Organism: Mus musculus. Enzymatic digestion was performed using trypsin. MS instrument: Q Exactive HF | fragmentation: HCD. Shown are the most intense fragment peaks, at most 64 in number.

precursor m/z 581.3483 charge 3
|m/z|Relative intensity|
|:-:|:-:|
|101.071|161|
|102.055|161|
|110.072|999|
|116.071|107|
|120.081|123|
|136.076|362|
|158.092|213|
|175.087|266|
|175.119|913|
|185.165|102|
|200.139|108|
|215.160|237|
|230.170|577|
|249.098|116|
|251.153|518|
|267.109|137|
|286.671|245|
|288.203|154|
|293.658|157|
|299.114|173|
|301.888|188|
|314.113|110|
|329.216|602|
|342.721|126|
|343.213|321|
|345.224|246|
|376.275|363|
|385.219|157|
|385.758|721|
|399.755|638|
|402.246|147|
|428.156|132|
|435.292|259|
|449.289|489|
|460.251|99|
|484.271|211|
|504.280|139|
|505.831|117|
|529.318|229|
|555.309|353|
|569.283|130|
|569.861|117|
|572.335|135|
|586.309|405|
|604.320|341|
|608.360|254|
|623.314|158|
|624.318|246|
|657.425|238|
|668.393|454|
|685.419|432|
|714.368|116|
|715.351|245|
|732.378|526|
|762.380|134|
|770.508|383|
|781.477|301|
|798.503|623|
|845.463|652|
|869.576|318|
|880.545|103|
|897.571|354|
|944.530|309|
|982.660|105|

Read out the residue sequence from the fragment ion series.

The precursor ion (m/z 581.3483, charge 3+) has a neutral mass of 1741.023 Da.

From a start of water plus a proton (19.018), the y ions read from the C-terminal end:
y1 175.119: +156.101 = R
y2 288.203: +113.084 = L/I
y3 402.246: +114.043 = N
y? 604.320: +202.074 = possibly A + M, or D + S (order not shown)
y? 732.378: +128.058 = Q
y? 845.463: +113.085 = L/I
y? 944.530: +99.067 = V
Difference between MH+ and the last y ion: 797.50 = an unresolved gap

Start at 1.007 (a proton) and follow the b series from the N-terminus:
b? 572.335: +571.328 = possibly R + W, after taking off the terminal +229.16 (order not shown)
b? 685.419: +113.084 = L/I
b? 798.503: +113.084 = L/I
b? 897.571: +99.068 = V

So far the sequence reads [571.328 Da]LLVLQ[202.074 Da]NLR, with masses in place of the unread parts. I and L are not distinguished.

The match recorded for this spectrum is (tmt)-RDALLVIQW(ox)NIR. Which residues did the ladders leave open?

Gap 571.328 -> (tmt)-RDA (571.328)
Gap 202.074 -> W(ox) (202.074)
Total: 1741.020 Da calculated, 1741.023 Da from the precursor.

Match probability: 90%
Labelled peaks:
175.119,y1
845.463,y6
399.755,b5++
798.503,b5
230.170,cleaved tag
732.378,y5
251.153,b2++
449.289,b6++
668.393,b4-NH3
685.419,b4
586.309,y4-H2O
770.508,a5
897.571,b6
555.309,b3-NH3
604.320,y4
343.213,b4++
869.576,a6
944.530,y7
781.477,b5-NH3
715.351,y5-NH3
286.671,b3++
657.425,a4
158.092,y1-NH3
484.271,b2-NH3
101.071,immonium Q
385.219,y3-NH3
288.203,y2
402.246,y3
572.335,b3
569.861,b8++
505.831,b7++
880.545,b6-NH3